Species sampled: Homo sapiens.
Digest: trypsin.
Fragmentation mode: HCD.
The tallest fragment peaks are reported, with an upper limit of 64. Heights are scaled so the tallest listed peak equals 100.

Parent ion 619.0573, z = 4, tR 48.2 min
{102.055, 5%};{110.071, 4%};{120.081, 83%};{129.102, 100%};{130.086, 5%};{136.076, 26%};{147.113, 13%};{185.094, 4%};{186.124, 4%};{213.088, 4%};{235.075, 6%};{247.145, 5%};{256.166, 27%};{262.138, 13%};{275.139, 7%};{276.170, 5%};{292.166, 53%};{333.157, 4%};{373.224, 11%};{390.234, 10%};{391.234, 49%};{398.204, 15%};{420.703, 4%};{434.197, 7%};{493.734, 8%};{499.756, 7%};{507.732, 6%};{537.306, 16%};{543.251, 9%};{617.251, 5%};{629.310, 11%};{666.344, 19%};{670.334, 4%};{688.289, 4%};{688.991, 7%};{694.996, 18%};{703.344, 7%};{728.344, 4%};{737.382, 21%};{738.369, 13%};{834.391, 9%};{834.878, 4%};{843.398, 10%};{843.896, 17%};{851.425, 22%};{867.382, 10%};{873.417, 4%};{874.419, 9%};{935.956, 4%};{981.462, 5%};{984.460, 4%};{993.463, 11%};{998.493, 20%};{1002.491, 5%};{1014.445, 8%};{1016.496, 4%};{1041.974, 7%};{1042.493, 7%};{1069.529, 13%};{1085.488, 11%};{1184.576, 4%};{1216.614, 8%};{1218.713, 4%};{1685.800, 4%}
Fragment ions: 102.055 imm. E, 120.081 imm. F, 129.102 y1-H2O+, 130.086 y1-NH3+, 136.076 imm. Y, 147.113 y1+, 186.124 internal-GK, 213.088 internal-PD, 262.138 y2+, 275.139 b2-NH3+, 276.170 internal-FK, 292.166 b2+, 333.157 internal-AFN, 373.224 b3-H2O+, 390.234 y3+, 391.234 b3+, 398.204 internal-PDGK, 499.756 y8++, 537.306 y4+, 629.310 b11++, 666.344 y5+, 688.289 internal-PENEFA, 694.996 y18+++, 737.382 y6+, 738.369 b13++, 834.391 y7-NH3+, 834.878 y14-NH3++, 843.398 y14++, 843.896 y14++ 13C, 851.425 y7+, 935.956 y16++, 981.462 y8-NH3+, 984.460 y17-H2O++, 993.463 y17++, 998.493 y8+, 1042.493 b18++, 1069.529 y9+, 1216.614 y10+, 1685.800 y14+
Match: YKVPDGKPENEFAFNAEFKDK (prob. 99%)
Molecular formula: C114H165N27O35; Calculated monoisotopic mass: 2472.1961 Da; Explained intensity: 79%; Cleavages seen: 15 of 20; Source protein: Inorganic pyrophosphatase (PPA1, Q15181); Species: Homo sapiens; Neutral mass: 2472.200 Da; Stretches of unproven order: Y1-K2, G6-K7, P8-E11